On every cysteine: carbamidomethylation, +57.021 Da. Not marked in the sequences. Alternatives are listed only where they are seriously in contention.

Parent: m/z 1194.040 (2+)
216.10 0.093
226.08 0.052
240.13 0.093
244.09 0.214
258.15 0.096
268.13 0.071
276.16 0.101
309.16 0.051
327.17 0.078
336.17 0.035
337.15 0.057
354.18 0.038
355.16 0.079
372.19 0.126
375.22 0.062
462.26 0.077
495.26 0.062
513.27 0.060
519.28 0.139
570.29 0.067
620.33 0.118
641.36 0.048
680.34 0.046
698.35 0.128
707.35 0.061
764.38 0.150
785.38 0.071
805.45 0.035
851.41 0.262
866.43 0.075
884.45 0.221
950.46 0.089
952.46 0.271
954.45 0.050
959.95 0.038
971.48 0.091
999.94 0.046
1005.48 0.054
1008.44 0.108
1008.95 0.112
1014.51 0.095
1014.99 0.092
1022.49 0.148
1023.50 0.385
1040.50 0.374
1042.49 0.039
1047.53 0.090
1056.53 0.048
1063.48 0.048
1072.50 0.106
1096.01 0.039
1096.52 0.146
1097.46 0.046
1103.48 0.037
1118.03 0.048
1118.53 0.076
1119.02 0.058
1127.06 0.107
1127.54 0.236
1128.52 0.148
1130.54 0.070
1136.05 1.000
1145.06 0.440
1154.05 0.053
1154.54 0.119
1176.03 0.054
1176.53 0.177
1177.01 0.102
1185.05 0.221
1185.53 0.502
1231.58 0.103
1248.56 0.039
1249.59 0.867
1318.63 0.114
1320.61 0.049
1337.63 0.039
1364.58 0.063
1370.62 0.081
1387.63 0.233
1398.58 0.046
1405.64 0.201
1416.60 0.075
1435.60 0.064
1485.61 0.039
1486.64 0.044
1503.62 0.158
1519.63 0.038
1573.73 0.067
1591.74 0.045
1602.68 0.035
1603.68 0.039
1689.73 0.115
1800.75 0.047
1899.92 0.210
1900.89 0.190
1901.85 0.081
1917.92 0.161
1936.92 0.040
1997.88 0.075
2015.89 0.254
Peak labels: 216.10 -> a2 | 226.08 -> b2-H2O | 244.09 -> b2 | 258.15 -> y2-H2O | 276.16 -> y2 | 309.16 -> internal PTQ-H2O | 327.17 -> internal PTQ | 354.18 -> b3-H2O | 355.16 -> b3-NH3 | 372.19 -> b3 | 375.22 -> y3 | 462.26 -> y4 | 513.27 -> internal PTQSV | 519.28 -> y5 | 570.29 -> b5 | 620.33 -> y6 | 680.34 -> b6-H2O | 698.35 -> b6 | 707.35 -> y7 | 764.38 -> y8 | 785.38 -> b7 | 851.41 -> y9 | 866.43 -> b8-H2O | 884.45 -> b8 | 952.46 -> y10 | 954.45 -> b9-NH3 | 971.48 -> b9 | 999.94 -> y20-NH3 2+ | 1005.48 -> y11-H2O | 1008.44 -> y20 2+ | 1023.50 -> y11 | 1040.50 -> b10-H3PO4 | 1063.48 -> y21-H2O 2+ | 1072.50 -> y21 2+ | 1128.52 -> y22-NH3 2+ | 1145.06 -> parent-H3PO4 2+ | 1185.05 -> parent-H2O 2+ | 1185.53 -> parent-NH3 2+ | 1231.58 -> y13-H2O | 1249.59 -> y13 | 1318.63 -> y14-H3PO4 | 1337.63 -> b13-H3PO4 | 1364.58 -> b12 | 1398.58 -> y14-H2O | 1405.64 -> y15-H3PO4 | 1416.60 -> y14 | 1435.60 -> b13 | 1485.61 -> y15-H2O | 1503.62 -> y15 | 1519.63 -> b14-NH3 | 1591.74 -> y17-H3PO4 | 1602.68 -> y16 | 1603.68 -> y16 13C | 1689.73 -> y17 | 1800.75 -> y18-NH3 | 1917.92 -> y20-H3PO4 | 1997.88 -> y20-H2O | 2015.89 -> y20
Top hit: NEKPTQSVSS(ph)PEATSGSTGSVEK - 99%
Mods: phosphorylation on S10 | Chemical formula: C93H156N27O44P | Monoisotopic mass: 2386.0537 Da | Intensity explained: 63% | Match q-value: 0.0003 | Protein match: Histone-lysine N-methyltransferase NSD3 (NSD3, Q9BZ95) | Location: 552-574 | Precursor neutral mass: 2386.065 Da | Residues whose order the peaks leave open: N1-E2, P4-T5, P11-E12, E22-K23

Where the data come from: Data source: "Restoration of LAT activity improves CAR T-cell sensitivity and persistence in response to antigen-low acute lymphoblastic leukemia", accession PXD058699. Organism(s): Homo sapiens. For digestion, trypsin was used. Mass spectrometer: Q Exactive HF-X. Fragmentation method: HCD.